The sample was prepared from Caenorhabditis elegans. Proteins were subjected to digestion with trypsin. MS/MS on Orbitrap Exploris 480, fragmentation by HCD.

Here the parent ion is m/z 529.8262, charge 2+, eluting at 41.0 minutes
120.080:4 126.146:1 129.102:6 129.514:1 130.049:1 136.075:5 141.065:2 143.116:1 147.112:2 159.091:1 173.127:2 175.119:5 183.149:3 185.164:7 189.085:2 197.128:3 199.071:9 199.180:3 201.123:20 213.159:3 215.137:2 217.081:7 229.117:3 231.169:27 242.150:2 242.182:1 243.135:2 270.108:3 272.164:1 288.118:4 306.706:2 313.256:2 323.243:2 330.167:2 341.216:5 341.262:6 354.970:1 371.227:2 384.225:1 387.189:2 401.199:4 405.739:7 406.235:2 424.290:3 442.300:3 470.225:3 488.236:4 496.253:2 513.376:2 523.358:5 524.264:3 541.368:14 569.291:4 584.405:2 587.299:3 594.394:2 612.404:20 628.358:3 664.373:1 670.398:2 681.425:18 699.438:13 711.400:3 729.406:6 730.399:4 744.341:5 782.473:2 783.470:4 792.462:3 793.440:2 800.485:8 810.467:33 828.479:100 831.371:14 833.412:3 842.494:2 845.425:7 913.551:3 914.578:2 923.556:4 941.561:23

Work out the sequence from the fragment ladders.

Precursor m/z 529.8262, charge 2+, neutral mass 1057.638 Da.

b ladder from the N-terminus, baseline proton = 1.007:
b2 242.182: +241.175 = a gap, perhaps K + L/I
b4 442.300: +200.118 = a gap, perhaps L/I + S, or T + V
b5 541.368: +99.068 = V
b6 612.404: +71.036 = A
b7 699.438: +87.034 = S
b8 828.479: +129.041 = E
b9 941.561: +113.082 = L/I
From the last b ion up to MH+ less water: 99.07 = V

From these steps alone: <241.175><200.118>VASELV. Each L may be isoleucine.

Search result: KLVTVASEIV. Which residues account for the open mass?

KL accounts for the 241.175 gap (calc. 241.179).
VT accounts for the 200.118 gap (calc. 200.116).
Total: 1057.638 Da calculated, 1057.638 Da from the precursor.

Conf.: almost certain
Ion assignments: internal VT-CO (173.13), internal SE-CO (189.09), internal SE-H2O (199.07), internal VT (201.12), y_2-H2O (213.16), internal SE (217.08), y_2 (231.17), b_2 (242.18), internal ASE-H2O (270.11), internal ASE (288.12), b_6++ (306.71), a_3 (313.26), b_3-H2O (323.24), internal SEI (330.17), b_7-H2O++ (341.22), internal VTVA (371.23), internal ASEI (401.20), b_8-H2O++ (405.74), b_4-H2O (424.29), b_4 (442.30), a_5 (513.38), b_5-H2O (523.36), b_5 (541.37), b_6-H2O (594.39), b_6 (612.40), b_7-H2O (681.43), b_7 (699.44), a_8 (800.49), b_8-H2O (810.47), b_8 (828.48), b_9-H2O (923.56), b_9 (941.56)